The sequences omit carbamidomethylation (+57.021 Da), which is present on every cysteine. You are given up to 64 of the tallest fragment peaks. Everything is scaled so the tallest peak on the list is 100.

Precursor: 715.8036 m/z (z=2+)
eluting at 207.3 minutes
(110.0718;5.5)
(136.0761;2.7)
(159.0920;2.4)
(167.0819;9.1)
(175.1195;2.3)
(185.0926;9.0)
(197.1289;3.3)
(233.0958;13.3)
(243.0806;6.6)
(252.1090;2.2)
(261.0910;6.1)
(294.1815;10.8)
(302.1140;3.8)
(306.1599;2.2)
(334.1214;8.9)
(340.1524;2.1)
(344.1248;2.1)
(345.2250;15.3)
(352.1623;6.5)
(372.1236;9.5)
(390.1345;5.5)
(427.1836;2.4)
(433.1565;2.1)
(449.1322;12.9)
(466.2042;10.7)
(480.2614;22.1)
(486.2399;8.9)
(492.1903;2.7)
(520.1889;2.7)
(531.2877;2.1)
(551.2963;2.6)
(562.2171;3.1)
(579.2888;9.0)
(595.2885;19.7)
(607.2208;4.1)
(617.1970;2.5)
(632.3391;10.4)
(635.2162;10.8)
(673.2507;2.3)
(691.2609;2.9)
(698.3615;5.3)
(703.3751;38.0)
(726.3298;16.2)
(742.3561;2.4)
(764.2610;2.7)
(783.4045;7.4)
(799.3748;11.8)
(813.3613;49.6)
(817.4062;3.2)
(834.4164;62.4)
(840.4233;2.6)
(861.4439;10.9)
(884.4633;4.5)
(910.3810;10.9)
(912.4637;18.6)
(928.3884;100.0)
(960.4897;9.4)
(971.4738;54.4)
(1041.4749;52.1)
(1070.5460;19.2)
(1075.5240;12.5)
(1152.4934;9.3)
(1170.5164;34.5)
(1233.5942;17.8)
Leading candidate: EMEIDSMDWFK
Estimated confidence: firm
Runners-up: none in contention
Modifications: none; Precursor error: +2.3 ppm; Intensity explained: 47%; Backbone bonds with an ion: 8 of 10; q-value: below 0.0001; Taxon: Toxoplasma gondii
Fragment matches: immonium W 159.09; a2+ 233.10; b2-H2O+ 243.08; b2+ 261.09; y2+ 294.18; internal DW 302.11; b3-H2O+ 372.12; b3+ 390.13; internal MDW 433.16; internal DSMD 449.13; y3+ 480.26; internal SMDW 520.19; y4+ 595.29; y5+ 726.33; y6+ 813.36; y7-H2O+ 910.38; y7+ 928.39; y8+ 1041.47; y9+ 1170.52
Further peaks fit a co-eluting peptide: DVHNIYGLYVHMATADGLR/3 at m/z 715.69, with y1+ 175.12; y3+ 345.23; b3+ 352.16; b4+ 466.20; y5+ 531.29; b5+ 579.29; y6+ 632.34; y7+ 703.38; b6+ 742.36; b7+ 799.37; y8+ 834.42; b8+ 912.46; y9+ 971.47; y10+ 1070.55; b9+ 1075.52

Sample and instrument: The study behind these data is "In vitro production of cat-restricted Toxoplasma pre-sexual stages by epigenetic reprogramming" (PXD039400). Organisms in this study: Homo sapiens and Toxoplasma gondii RH. Cleaved with trypsin. Tandem mass spectra were obtained on Q Exactive HF.